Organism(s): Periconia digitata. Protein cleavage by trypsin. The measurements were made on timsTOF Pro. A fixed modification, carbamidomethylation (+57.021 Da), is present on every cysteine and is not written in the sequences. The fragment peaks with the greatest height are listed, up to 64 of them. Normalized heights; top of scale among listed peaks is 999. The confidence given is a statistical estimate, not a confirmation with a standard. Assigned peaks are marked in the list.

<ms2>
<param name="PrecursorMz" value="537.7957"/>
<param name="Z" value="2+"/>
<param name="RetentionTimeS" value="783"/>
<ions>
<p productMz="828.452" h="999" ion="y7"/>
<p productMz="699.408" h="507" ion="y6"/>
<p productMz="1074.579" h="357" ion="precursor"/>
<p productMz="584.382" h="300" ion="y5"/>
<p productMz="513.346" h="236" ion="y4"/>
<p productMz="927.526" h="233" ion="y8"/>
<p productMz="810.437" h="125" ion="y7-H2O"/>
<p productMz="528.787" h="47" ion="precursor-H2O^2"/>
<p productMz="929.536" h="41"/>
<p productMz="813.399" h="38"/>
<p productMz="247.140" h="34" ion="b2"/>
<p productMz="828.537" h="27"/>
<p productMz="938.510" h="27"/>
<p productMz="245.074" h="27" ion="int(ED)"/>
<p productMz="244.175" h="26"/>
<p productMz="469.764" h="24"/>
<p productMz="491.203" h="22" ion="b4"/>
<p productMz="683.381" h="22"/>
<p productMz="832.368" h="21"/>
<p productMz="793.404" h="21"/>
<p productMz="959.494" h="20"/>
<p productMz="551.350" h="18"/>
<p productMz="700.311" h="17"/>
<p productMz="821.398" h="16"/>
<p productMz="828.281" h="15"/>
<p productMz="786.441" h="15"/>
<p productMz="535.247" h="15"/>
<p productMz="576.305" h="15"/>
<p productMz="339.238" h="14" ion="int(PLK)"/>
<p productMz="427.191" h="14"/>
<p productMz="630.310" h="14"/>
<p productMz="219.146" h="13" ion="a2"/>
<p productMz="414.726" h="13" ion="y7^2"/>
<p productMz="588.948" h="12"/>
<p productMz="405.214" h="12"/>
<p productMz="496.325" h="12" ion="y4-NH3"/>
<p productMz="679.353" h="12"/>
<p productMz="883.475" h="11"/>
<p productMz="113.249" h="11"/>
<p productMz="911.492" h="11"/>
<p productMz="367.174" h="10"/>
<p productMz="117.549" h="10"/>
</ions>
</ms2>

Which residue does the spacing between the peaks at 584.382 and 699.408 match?
The gap is 115.026, which matches aspartate (D), residue mass 115.027.

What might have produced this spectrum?
FVEDAPLKR
Confidence in the match: high, 98%